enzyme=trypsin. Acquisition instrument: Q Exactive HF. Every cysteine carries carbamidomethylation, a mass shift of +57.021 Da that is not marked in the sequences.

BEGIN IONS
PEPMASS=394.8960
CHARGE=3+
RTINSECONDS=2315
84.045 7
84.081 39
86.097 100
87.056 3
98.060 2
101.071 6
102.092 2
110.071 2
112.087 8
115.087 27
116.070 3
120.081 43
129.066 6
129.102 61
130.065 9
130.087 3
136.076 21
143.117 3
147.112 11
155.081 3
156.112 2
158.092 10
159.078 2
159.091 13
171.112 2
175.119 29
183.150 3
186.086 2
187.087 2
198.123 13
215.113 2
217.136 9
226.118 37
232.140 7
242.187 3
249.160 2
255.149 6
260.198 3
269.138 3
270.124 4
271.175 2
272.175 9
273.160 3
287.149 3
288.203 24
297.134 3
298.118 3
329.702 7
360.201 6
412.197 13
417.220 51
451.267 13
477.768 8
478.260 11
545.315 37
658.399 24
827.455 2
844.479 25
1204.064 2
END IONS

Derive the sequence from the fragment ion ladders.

The precursor sits at m/z 394.8960 with charge 3+, so the neutral mass is 1181.666 Da.

Take water plus a proton (19.018) as the start and read the y series from the C-terminus:
y1 175.119: +156.101 = R
y2 232.140: +57.021 = G
y3 360.201: +128.061 = Q
y4 417.220: +57.019 = G
y5 545.315: +128.095 = K
y6 658.399: +113.084 = L/I
y7 844.479: +186.080 = W
Whole peptide (MH+) minus the last y ion: 338.19 = a stretch that the mass alone does not identify

These steps get as far as [338.19]WLKGQGR, leaving the gaps open. Each L may be isoleucine.

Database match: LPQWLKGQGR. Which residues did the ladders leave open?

338.19: LPQ, 338.195 by calculation
Peptide mass: 1181.667 Da (calculated).

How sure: 0.99
Annotated peaks: 175.12 [y1]; 232.14 [y2]; 360.20 [y3]; 417.22 [y4]; 545.32 [y5]; 273.16 [y5(2+)]; 658.40 [y6]; 329.70 [y6(2+)]; 844.48 [y7]; 158.09 [y1-NH3]; 215.11 [y2-NH3]; 827.46 [y7-NH3]; 478.26 [y8-NH3(2+)]; 183.15 [a2]; 186.09 [int GQ]; 198.12 [int PQ-CO]; 226.12 [int PQ]; 242.19 [int LK]; 412.20 [int PQW]; 84.05 [immonium Q-NH3]; 84.08 [immonium K-NH3]; 86.10 [immonium L/I]; 101.07 [immonium Q]; 112.09 [immonium R-NH3]; 159.09 [immonium W]